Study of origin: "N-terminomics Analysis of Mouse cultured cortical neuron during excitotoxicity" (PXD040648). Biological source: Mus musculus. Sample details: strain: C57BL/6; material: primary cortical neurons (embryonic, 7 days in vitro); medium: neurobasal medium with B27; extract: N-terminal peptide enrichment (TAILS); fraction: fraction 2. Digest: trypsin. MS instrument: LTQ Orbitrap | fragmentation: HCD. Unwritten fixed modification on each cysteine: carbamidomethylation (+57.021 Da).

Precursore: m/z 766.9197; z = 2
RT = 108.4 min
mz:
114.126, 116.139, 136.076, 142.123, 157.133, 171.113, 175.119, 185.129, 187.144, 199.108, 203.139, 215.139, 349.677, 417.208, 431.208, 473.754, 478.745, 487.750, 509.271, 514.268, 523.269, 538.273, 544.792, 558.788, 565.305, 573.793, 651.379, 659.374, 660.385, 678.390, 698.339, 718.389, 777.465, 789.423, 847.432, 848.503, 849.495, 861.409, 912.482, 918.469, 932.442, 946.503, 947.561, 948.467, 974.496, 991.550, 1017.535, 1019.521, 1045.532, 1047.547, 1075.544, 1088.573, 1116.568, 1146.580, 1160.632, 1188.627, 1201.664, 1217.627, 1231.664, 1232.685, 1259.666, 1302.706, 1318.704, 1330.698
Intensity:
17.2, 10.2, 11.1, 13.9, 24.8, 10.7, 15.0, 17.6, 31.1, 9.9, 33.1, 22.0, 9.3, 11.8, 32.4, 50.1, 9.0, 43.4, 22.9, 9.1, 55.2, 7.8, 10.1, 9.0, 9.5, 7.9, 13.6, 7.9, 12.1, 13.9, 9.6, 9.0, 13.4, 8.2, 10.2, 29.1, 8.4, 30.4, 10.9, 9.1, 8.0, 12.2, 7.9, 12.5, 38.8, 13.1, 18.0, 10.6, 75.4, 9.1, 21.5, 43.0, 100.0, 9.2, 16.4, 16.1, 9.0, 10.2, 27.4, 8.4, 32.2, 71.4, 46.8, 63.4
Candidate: LTPTEVRDYLAAIA
Estimated confidence: 99%
PTMs: none | Precursor mass error: +0.2 ppm | Bond coverage: 7 of 13 | Source protein: Proteasome subunit alpha type-2 (Psma2, P49722) | Protein positions: 221-234 | Observed mass: 1531.825 Da | Stretches of unproven order: L1-T2, P3-E5, V6-D8, I13-A14
Fragment annotation: imm. Y at 136.076 | y2-H2O at 185.129 | a2 at 187.144 | y2 at 203.139 | b2 at 215.139 | b9++ at 538.273 | b8 at 912.482 | y9 at 991.550 | a9 at 1047.547 | b9 at 1075.544 | a10 at 1160.632 | b10 at 1188.627 | a11 at 1231.664 | b11 at 1259.666 | a12 at 1302.706 | y12 at 1318.704 | b12 at 1330.698